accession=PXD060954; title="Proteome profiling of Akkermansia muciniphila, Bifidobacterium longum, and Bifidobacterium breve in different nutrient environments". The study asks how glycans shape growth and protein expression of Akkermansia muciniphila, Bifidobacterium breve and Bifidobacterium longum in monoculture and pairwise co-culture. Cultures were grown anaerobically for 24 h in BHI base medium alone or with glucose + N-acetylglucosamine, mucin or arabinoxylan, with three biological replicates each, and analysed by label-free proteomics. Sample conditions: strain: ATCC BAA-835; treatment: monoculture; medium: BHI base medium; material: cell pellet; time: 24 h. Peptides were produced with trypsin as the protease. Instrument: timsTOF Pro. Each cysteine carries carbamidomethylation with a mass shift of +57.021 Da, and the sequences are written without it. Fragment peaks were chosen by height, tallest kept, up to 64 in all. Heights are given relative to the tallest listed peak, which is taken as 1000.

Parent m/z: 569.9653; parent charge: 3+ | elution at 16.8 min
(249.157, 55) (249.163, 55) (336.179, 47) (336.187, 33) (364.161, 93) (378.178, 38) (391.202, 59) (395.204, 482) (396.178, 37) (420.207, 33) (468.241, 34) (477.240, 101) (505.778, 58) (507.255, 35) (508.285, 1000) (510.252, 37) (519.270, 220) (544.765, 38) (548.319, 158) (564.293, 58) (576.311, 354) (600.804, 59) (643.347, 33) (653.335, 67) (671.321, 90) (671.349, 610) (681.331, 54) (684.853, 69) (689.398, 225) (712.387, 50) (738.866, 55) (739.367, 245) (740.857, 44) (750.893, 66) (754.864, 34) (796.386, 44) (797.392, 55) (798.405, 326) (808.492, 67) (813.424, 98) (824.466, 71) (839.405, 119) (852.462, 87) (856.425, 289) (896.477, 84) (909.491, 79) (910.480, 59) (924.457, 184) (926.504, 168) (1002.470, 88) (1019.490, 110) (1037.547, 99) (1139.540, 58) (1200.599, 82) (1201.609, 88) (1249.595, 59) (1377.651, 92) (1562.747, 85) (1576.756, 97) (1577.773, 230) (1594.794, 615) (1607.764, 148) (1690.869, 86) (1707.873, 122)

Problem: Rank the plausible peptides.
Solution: IPEHVLYGQYLYGR
Estimated confidence: confident, 99%
Lower-ranked matches: none

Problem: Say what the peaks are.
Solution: 508.285 is y4 | 1594.794 is y13 | 671.349 is y5 | 395.204 is y3 | 576.311 is b5 | 856.425 is y7 | 1577.773 is y13-17 | 689.398 is b6 | 519.270 is b9^2 | 548.319 is a5 | 1707.873 is prec | 839.405 is y7-17 | 1019.490 is y8 | 477.240 is b4 | 1037.547 is b9 | 364.161 is int. PEH | 1002.470 is y8-17 | 1201.609 is b10 M+1 | 852.462 is b7 | 1200.599 is b10 | 909.491 is b8 | 824.466 is a7 | 684.853 is y11^2 | 600.804 is b10^2 | 564.293 is prec-17^3 | 738.866 is b12^2 | 336.179 is y5^2 | 740.857 is y12-17^2 | 378.178 is y3-17 | 510.252 is y8^2 | 420.207 is y7-17^2